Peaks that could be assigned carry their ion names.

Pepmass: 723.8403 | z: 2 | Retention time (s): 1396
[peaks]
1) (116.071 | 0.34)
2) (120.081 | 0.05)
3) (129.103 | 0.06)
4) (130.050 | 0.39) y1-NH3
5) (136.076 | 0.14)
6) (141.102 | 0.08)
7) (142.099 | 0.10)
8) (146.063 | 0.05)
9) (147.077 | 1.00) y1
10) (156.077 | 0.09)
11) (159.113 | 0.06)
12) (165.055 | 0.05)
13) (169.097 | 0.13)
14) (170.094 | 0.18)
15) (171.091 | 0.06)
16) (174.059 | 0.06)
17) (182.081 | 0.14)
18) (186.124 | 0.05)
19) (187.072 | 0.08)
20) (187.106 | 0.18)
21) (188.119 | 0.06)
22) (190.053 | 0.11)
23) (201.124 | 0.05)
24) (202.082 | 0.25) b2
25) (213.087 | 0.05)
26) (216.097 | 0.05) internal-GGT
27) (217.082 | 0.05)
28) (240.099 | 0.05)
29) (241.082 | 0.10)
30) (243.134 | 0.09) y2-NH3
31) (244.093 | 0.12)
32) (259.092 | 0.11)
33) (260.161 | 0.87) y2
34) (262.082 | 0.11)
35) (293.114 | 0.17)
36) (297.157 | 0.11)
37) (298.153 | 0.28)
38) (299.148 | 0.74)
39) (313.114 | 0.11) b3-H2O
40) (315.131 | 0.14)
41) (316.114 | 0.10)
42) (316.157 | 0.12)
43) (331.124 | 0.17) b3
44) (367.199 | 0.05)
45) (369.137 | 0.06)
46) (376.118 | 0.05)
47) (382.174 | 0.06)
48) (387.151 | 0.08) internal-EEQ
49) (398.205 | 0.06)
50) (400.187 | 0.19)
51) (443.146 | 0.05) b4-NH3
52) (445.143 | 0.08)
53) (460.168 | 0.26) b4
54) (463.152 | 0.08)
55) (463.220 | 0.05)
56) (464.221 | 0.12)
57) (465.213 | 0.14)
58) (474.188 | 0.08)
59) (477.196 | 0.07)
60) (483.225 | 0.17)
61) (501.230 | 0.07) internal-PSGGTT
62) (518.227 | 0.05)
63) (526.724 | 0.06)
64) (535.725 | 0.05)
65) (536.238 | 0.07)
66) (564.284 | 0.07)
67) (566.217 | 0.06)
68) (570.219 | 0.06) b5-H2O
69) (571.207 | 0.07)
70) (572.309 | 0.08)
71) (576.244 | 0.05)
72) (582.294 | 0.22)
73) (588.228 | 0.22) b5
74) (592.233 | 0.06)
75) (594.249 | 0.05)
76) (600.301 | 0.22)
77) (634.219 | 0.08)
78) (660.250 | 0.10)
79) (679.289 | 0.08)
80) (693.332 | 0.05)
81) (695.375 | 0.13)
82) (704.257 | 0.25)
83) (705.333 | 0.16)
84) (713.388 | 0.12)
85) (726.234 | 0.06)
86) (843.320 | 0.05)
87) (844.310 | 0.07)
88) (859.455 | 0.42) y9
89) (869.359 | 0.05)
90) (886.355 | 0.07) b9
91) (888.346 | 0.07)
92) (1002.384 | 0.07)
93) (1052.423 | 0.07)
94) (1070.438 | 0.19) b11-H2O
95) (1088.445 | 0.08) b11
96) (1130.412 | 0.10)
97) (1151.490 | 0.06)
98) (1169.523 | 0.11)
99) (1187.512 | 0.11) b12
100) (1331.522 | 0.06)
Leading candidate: NSEEQPSGGTTVLQ
Reliability: 0.99
Not ruled out: nothing close
PTMs: none
Molecular formula: C58H95N17O26
Calculated monoisotopic mass: 1445.6634 Da
Share of listed intensity explained: 35%
Backbone bonds with an ion: 8 of 13

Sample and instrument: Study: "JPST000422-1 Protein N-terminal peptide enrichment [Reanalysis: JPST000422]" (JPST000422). Experimental condition: run type: fraction series; organism: Homo sapiens; strain: HEK293T; material: cells; extract: TrypN digest, SCX salt gradient fractionation; fraction: SCX fraction 4. The proteins were cleaved with trypsin. Source instrument: Orbitrap Fusion Lumos.